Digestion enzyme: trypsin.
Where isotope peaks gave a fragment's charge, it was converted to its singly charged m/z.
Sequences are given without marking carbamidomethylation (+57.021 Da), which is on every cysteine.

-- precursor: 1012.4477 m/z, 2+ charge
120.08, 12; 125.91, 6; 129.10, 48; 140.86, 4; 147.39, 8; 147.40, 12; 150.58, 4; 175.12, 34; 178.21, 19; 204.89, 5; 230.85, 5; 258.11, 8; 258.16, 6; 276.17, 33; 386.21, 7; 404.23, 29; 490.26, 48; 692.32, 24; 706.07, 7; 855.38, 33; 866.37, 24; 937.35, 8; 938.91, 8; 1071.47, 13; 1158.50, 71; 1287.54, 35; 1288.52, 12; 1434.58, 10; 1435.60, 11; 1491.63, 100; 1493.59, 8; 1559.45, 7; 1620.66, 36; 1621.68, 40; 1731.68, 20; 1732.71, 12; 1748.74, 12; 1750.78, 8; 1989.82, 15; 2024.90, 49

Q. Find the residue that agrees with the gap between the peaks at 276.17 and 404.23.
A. Observed 128.06, residue mass 128.06, matched to glutamine (Q).

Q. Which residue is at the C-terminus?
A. Arginine [R].

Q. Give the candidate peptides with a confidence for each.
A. FKQEGFESSEYSDSLDR
Probability: 0.99

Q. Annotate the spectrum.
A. y(13) 1491.63, y(10) 1158.50, y(4) 490.26, b(14) 1621.68, y(14) 1620.66, y(11) 1287.54, y(1) 175.12, y(7) 855.38, b(2) 276.17, b(3) 404.23, y(6) 692.32, y(15)-NH3 1731.68, y(9) 1071.47, imm F 120.08, y(15) 1748.74, y(12) 1434.58, y(16)++ 938.91, int. QE 258.11, y(3)-NH3 386.21, b(2)-H2O 258.16

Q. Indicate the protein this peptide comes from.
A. Protein misato (LOC113502532, A0A7E5WIH3, Trichoplusia ni), residues 513 to 529.

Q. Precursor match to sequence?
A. That is an error of +0.1 ppm, since the calculated m/z is 1012.4476.

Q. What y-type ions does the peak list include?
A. y1, y4, y6, y7, y9, y10, y11, y12, y13, y14, y15 and y16.

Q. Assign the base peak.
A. The peak at m/z 1491.63 is assigned to y(13), which represents the last 13 residues (GFESSEYSDSLDR), charge 1+.